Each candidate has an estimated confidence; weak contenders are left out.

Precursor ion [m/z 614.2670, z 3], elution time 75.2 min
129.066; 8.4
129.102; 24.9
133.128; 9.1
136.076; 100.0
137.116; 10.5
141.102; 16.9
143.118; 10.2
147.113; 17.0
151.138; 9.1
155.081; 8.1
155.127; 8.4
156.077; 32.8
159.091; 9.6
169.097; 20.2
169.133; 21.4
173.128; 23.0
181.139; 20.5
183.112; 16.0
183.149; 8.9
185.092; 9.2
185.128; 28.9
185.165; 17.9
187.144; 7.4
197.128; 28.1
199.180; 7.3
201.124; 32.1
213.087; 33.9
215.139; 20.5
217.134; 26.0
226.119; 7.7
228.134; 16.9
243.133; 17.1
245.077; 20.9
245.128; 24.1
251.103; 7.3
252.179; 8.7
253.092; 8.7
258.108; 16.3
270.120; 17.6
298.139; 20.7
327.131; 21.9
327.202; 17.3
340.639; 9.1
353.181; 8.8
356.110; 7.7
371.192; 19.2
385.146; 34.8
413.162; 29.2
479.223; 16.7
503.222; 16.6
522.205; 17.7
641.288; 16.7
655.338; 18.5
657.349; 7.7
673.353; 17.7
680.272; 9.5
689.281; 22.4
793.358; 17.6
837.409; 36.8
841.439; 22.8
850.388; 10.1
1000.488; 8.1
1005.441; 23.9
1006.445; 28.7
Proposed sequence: FPAEDEFPDLSAHN[+0.9840]NH, probability 95%
Modified residues: deamidation on N14
Mass error: +5.0 ppm
From protein: Creatine kinase B-type (CKB, P12277)
Species: Homo sapiens
Annotated peaks: 385.146 y3; 156.077 y1; 1006.445 y9 M+1; 217.134 a2; 245.128 b2; 1005.441 y9; 689.281 b6; 298.139 int(PAE); 522.205 y4; 270.120 y2; 793.358 y7; 503.222 y9++; 680.272 y6; 340.639 y6++; 253.092 y2-NH3

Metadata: Biological source: Homo sapiens. Conditions of this sample: material: cultured cells; fraction: HILIC fraction 11. Dissociation method: HCD.